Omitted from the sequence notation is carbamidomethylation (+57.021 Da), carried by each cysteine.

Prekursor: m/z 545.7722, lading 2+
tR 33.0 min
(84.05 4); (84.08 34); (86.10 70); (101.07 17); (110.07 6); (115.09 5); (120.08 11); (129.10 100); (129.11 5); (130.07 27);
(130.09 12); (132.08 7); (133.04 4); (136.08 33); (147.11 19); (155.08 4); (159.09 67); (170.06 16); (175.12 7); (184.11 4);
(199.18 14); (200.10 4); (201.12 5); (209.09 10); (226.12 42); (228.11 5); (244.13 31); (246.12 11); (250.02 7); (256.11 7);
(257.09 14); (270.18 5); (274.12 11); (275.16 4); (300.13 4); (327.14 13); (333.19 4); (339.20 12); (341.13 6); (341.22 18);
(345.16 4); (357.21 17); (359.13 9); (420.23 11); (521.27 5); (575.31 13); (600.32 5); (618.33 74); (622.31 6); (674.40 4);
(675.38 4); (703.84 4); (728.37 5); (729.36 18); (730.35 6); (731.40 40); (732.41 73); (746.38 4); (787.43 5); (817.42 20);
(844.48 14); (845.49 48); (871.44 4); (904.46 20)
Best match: WSAQPTCIK
Probability: 99%
PTMs: only the fixed ones | Chemical formula: C48H75N13O14S | Error: +2.0 ppm | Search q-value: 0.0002 | Organism: Homo sapiens | Termini: one end was not made by the enzyme | Order not fixed by the main ion series: T6-I8
Labelled peaks:
mz,ion
129.10,y1-H2O
618.33,y5
86.10,L/I immonium
159.09,W immonium
84.08,K-NH3 immonium
817.42,y7
904.46,y8
147.11,y1
729.36,y6-NH3
101.07,Q immonium
327.14,b3-H2O
130.09,y1-NH3
274.12,b2
246.12,a2
256.11,b2-H2O
600.32,y5-H2O
521.27,y4
133.04,C(cam) immonium
84.05,Q-NH3 immonium
345.16,b3

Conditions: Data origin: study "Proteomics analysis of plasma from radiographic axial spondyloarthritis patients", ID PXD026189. Sample: Homo sapiens. Enzymatic digestion was performed using trypsin. What were the spectra measured on? Q Exactive HF.